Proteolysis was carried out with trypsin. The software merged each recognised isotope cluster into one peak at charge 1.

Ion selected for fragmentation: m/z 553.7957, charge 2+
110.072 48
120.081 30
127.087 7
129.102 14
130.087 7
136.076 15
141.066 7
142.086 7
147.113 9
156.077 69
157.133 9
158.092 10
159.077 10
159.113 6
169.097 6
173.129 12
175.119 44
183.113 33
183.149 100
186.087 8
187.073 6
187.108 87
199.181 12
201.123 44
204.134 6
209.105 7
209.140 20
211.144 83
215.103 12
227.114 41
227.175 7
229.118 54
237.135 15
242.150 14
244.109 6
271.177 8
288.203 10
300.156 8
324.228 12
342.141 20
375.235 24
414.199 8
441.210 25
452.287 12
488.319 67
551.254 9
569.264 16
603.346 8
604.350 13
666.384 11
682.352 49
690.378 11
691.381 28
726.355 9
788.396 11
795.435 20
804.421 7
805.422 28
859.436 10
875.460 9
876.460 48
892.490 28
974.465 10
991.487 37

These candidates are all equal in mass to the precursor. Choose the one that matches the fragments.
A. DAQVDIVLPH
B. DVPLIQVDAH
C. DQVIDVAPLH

Answer: B

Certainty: near certain
Fragment assignments: y1 (156.077) | y2 (227.114) | y3 (342.141) | y4 (441.210) | y5 (569.264) | y6 (682.352) | y7 (795.435) | y8 (892.490) | b2 (215.103) | b6 (666.384) | y2-H2O (209.105) | y5-H2O (551.254) | y8-NH3 (875.460) | a2 (187.108) | int. PLI (324.228) | int. QVDA (414.199) | int. PLIQ (452.287) | Imm-H (110.072)